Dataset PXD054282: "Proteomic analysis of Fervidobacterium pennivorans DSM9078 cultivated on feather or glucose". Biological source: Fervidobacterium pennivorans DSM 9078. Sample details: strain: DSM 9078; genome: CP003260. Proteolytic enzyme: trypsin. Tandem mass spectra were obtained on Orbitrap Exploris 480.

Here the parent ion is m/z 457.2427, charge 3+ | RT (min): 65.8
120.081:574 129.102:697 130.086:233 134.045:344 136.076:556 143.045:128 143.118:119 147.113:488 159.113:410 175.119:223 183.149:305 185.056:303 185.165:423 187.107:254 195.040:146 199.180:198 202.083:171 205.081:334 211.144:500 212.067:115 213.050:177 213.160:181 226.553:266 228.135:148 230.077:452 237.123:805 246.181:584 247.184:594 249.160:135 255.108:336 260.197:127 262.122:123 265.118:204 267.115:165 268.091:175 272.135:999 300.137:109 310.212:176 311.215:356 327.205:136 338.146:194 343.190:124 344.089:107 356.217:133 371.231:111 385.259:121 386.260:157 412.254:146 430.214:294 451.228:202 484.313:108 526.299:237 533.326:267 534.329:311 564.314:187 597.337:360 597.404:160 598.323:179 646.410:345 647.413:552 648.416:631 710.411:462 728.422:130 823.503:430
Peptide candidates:
#1 DNMSVLIAHELK (99%)
Formula: C59H100N16O19S
Error: -0.6 ppm
Explained intensity: 23%
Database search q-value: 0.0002
Source protein: histidine kinase (Ferpe_1800, H9UEB0)
Protein positions: 124-135
Protein's organism: Fervidobacterium pennivorans
Neutral mass: 1368.706 Da
Stretches of unproven order: D1-N2, M3-V5, H9-E10
Assigned peaks:
147.113,y1
260.197,y2
526.299,y4
597.337,y5
710.411,y6
823.503,y7
412.254,y7 2+
230.077,b2
129.102,y1-H2O
130.086,y1-NH3
371.231,y3-H2O
212.067,b2-H2O
213.050,b2-NH3
344.089,b3-NH3
202.083,a2